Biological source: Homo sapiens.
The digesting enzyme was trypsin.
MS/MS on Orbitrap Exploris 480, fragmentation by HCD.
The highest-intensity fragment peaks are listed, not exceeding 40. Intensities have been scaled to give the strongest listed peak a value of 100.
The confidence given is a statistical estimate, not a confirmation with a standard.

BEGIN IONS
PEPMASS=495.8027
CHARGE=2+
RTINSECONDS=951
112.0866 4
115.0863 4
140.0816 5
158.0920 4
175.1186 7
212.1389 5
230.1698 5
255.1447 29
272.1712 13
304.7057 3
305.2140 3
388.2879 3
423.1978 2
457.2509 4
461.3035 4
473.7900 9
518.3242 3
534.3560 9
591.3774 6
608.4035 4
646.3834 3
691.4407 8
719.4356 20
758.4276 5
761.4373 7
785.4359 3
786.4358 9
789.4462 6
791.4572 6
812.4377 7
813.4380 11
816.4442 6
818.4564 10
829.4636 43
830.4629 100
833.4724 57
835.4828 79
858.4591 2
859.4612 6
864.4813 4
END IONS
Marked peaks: 175.12: y1 +R, 272.17: y2 +P, 719.44: b5, 158.09: y1-NH3, 255.14: y2-NH3, 691.44: a5, 112.09: imm(R-NH3), 305.21: tag ion
Putative peptide: K(tmtpro)AGGTPR - 20%; alternatively (tmtpro)-KAGGTPR - 15%
Positional isomers that this scan does not fully resolve.
Neutral mass: 989.591 Da